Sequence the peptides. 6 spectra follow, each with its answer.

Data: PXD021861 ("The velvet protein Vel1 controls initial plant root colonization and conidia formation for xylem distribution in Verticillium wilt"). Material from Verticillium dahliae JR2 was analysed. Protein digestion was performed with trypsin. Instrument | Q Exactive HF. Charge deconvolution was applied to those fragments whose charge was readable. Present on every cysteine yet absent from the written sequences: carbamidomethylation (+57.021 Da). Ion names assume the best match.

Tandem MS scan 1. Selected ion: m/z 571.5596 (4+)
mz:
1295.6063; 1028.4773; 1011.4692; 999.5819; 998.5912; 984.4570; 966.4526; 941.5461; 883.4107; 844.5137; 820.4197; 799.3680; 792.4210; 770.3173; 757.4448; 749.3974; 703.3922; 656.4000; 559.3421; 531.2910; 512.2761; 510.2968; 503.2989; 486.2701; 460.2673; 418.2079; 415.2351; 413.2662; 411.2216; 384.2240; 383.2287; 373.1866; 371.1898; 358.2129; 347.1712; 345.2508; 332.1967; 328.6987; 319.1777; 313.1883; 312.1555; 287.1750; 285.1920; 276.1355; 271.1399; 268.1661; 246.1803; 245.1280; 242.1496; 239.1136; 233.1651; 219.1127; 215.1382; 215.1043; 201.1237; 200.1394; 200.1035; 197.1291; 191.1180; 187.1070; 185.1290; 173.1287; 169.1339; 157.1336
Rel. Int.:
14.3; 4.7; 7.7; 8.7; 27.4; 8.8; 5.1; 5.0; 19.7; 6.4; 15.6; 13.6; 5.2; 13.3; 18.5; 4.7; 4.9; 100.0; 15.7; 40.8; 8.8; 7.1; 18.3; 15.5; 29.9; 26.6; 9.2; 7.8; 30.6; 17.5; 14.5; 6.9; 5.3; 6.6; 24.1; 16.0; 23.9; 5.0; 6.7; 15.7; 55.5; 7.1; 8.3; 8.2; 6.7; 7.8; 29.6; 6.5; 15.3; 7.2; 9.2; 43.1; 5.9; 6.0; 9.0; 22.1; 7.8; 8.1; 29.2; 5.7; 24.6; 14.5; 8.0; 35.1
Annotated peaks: 656.4000 = y6, 312.1555 = int. PVD, 219.1127 = b2, 531.2910 = b6, 411.2216 = int. PVDV, 246.1803 = y2, 191.1180 = a2, 998.5912 = y10, 332.1967 = b3, 757.4448 = y7, 503.2989 = a6, 345.2508 = y3, 313.1883 = int. ALAG, 559.3421 = y5, 820.4197 = y16²⁺, 242.1496 = int. LAG, 173.1287 = y3²⁺, 383.2287 = int. ALTP, 200.1035 = int. AGA, 328.6987 = y6²⁺, 703.3922 = y14-NH3²⁺
Match: FALAGAIGCSVTHGALTPVDVVK
Posterior probability: 0.90
Other contenders: -
Modified residues: only the fixed ones; Intensity explained: 53%; Stretches of unproven order: F1-A2, A4-A6, G8-H13, G14-L16, V19-D20, V22-K23

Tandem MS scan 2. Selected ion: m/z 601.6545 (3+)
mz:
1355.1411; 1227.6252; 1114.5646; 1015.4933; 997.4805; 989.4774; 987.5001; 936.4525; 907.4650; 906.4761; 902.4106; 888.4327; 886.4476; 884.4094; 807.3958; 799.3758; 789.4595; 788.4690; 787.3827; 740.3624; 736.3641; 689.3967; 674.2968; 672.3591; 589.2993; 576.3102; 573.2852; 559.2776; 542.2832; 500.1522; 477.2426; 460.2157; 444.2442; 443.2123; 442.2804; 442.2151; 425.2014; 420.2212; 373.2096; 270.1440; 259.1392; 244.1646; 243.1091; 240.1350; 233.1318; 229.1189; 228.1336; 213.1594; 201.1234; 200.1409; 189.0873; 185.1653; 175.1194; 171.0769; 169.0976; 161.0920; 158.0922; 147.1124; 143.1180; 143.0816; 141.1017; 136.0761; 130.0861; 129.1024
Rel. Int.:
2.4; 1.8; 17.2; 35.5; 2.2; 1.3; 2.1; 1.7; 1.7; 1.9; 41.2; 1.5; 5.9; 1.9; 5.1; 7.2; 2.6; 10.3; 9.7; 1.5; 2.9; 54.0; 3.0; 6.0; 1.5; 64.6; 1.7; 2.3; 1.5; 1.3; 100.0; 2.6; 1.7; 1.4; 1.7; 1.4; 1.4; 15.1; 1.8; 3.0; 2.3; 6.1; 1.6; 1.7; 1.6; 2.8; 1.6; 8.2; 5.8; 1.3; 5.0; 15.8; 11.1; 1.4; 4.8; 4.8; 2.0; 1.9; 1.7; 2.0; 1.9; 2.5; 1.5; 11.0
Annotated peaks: 477.2426 = y5, 576.3102 = y6, 689.3967 = y7, 902.4106 = b8, 1015.4933 = b9, 1114.5646 = b10, 185.1653 = int. IV-CO, 420.2212 = y4, 175.1194 = y1, 788.4690 = y8, 787.3827 = b7, 213.1594 = int. IV, 672.3591 = b6, 201.1234 = a2, 189.0873 = int. ST, 161.0920 = int. ST-CO, 229.1189 = b2, 460.2157 = y5-NH3, 559.2776 = y6-NH3, 259.1392 = y2-NH3, 997.4805 = b9-H2O, 987.5001 = a9, 158.0922 = y1-NH3, 884.4094 = b8-H2O, 444.2442 = b4, 573.2852 = b5, 443.2123 = int. VDDI, 171.0769 = int. ST-H2O
Match: VEKSEVDDIVLVGGSTR
Posterior probability: 0.99
Other contenders: -
Modified residues: none; Intensity explained: 82%; Stretches of unproven order: V1-E2, K3-S4, G14-T16

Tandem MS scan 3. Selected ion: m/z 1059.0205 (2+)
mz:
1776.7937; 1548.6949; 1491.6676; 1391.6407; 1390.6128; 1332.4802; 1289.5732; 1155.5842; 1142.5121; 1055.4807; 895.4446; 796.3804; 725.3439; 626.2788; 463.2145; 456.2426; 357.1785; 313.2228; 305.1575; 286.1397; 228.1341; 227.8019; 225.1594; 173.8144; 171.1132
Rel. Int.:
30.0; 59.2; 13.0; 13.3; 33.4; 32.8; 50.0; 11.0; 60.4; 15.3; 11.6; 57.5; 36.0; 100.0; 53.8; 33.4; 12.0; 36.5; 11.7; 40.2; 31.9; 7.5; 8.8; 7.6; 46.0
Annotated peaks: 626.2788 = y5, 1142.5121 = y10, 1548.6949 = y14, 796.3804 = y7, 463.2145 = y4, 1289.5732 = y11, 171.1132 = b2, 286.1397 = int. GID, 725.3439 = y6, 456.2426 = b5, 1390.6128 = y12, 228.1341 = b3, 1776.7937 = y16, 1055.4807 = y9, 1491.6676 = y13, 895.4446 = y8
Match: AVGIDLGTTFSCVAVYSNDK
Posterior probability: 0.90
Other contenders: -
Modified residues: only the fixed ones; Intensity explained: 83%; Species: Verticillium dahliae; Stretches of unproven order: A1-V2, S17-K20

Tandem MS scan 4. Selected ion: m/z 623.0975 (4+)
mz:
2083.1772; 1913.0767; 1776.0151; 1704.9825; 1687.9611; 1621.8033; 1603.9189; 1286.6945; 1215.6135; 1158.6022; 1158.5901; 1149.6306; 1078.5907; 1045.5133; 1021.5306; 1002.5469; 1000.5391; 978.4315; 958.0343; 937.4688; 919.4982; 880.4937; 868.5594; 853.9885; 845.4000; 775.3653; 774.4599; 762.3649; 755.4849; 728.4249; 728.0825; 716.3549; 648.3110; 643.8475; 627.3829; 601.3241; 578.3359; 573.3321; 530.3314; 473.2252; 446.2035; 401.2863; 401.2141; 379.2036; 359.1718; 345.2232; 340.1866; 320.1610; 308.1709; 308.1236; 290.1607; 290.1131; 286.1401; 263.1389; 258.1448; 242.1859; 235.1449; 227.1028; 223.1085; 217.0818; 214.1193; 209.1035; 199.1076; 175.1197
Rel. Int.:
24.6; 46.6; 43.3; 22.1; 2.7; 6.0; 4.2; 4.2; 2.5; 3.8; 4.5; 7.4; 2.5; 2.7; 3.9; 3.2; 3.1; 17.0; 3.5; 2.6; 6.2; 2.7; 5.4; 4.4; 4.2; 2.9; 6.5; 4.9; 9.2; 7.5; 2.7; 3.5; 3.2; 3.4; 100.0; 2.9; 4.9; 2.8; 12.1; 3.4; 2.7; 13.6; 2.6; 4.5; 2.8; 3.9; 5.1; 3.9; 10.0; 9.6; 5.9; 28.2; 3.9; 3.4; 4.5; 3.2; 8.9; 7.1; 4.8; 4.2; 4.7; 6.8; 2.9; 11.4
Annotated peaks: 627.3829 = y5, 1913.0767 = y16, 1776.0151 = y15, 290.1131 = b3-H2O, 2083.1772 = y18, 1704.9825 = y14, 401.2863 = y3, 530.3314 = y4, 175.1197 = y1, 308.1709 = int. GIH, 308.1236 = b3, 755.4849 = y6, 235.1449 = int. YV-CO, 1149.6306 = b21-NH3²⁺, 227.1028 = int. PE, 209.1035 = int. HA, 1621.8033 = b15, 868.5594 = y7, 340.1866 = int. PEL, 1603.9189 = y13, 320.1610 = int. YVG, 263.1389 = int. YV, 242.1859 = int. LK, 199.1076 = int. PE-CO, 728.0825 = y19³⁺, 1687.9611 = y14-NH3, 446.2035 = b5-H2O
Match: GSYVGIHATGFRDFLLKPELLR
Posterior probability: 0.99
Other contenders: -
Modified residues: none; Intensity explained: 72%; Stretches of unproven order: G1-Y3, G5-I6, G10-L15

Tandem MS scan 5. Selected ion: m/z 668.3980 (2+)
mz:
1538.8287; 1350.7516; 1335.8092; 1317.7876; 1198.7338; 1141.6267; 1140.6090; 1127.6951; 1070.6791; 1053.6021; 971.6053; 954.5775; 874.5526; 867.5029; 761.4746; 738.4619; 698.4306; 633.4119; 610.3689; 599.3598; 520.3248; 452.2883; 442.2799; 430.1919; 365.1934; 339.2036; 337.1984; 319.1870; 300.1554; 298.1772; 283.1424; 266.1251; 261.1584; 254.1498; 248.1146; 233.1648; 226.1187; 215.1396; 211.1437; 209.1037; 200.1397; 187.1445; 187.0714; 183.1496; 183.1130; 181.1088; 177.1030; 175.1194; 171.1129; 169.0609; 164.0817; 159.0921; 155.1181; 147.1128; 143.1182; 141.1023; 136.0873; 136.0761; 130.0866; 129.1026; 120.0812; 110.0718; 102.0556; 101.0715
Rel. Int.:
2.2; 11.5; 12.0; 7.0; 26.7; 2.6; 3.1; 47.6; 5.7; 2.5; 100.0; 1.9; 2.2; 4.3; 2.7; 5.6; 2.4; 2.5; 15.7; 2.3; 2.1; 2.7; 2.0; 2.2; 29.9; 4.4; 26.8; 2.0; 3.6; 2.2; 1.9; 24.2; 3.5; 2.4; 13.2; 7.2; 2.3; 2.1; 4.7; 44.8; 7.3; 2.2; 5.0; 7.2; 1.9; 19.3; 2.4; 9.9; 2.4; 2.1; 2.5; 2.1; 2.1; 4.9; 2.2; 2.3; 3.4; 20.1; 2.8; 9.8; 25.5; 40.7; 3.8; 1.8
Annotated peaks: 971.6053 = y8, 1127.6951 = y10, 209.1037 = b2, 110.0718 = imm(H), 365.1934 = b4, 337.1984 = a4, 1198.7338 = y11, 120.0812 = imm(F), 266.1251 = b3, 181.1088 = a2, 248.1146 = b3-H2O, 175.1194 = y1, 233.1648 = int. LF-CO, 183.1496 = int. PL-CO, 1070.6791 = y9, 211.1437 = int. PL, 339.2036 = int. PLQ, 261.1584 = int. LF, 761.4746 = y6, 452.2883 = int. PLQL, 633.4119 = y5, 254.1498 = int. GVP, 599.3598 = int. PLQLF, 874.5526 = y7, 520.3248 = y4, 954.5775 = y8-NH3, 101.0715 = imm(Q)
Match: HAGVPLQLFVVR
Posterior probability: 0.99
Other contenders: -
Modified residues: none; Intensity explained: 73%; Stretches of unproven order: F9-V11

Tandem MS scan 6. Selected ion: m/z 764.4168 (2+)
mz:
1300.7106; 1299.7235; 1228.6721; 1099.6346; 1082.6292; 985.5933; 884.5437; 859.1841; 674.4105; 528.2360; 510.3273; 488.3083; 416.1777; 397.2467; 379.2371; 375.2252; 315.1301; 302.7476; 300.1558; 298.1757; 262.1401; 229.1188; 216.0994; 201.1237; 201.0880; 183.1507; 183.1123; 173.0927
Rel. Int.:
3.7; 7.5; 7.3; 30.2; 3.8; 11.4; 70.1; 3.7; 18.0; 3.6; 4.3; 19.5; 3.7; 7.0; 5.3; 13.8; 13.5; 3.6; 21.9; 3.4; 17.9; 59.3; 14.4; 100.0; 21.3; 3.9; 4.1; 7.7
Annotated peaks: 201.1237 = a2, 884.5437 = y8, 229.1188 = b2, 1099.6346 = y10, 300.1558 = b3, 201.0880 = int. AE, 488.3083 = y4, 674.4105 = y6, 262.1401 = y2, 216.0994 = int. NT, 375.2252 = y3, 315.1301 = int. AEN, 985.5933 = y9, 173.0927 = int. AE-CO, 1299.7235 = y12, 1228.6721 = y11, 397.2467 = int. PISV, 510.3273 = int. PISVI, 416.1777 = int. AENT, 298.1757 = int. PIS
Match: DIAENTPISVILDK
Posterior probability: 0.99
Other contenders: -
Modified residues: none; Intensity explained: 93%; Species: Verticillium dahliae; Stretches of unproven order: D1-I2, P7-I8, S9-V10, D13-K14